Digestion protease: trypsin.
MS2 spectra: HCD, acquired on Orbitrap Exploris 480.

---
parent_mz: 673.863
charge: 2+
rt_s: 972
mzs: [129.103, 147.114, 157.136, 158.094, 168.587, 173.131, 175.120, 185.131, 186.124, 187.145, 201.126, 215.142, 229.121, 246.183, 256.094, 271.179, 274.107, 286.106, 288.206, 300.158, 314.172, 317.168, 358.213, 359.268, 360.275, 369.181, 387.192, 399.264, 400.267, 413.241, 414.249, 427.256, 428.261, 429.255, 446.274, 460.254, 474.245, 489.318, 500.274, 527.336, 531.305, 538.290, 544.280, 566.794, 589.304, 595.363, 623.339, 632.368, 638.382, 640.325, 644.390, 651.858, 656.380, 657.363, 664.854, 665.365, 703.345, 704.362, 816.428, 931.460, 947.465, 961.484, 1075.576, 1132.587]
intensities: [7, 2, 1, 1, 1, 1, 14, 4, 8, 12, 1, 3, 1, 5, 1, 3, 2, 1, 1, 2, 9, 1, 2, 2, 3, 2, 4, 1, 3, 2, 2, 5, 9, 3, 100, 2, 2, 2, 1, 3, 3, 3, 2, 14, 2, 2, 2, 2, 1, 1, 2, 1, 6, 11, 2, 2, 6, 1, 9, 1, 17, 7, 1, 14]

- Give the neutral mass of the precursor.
  With 1.00728 as the proton mass, (m/z − 1.00728) × 2 = 1345.711 Da.

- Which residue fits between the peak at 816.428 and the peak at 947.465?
  Gap 131.037: methionine (M), residue mass 131.040.

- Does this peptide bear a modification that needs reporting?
  None.

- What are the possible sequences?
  {"TIGKMINERVGE": "99%"}

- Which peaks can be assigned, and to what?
  460.254 y4
589.304 y5
703.345 y6
816.428 y7
947.465 y8
474.245 y8++
1075.576 y9
538.290 y9++
1132.587 y10
566.794 y10++
623.339 y11++
215.142 b2
400.267 b4
531.305 b5
644.390 b6
187.145 a2
664.854 precursor-H2O++
665.365 precursor-NH3++
317.168 int. GKM

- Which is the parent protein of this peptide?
  MBL fold metallo-hydrolase (C3Y92_04040, A0A4P6HJ40, Solidesulfovibrio carbinolicus), residues 391 to 402.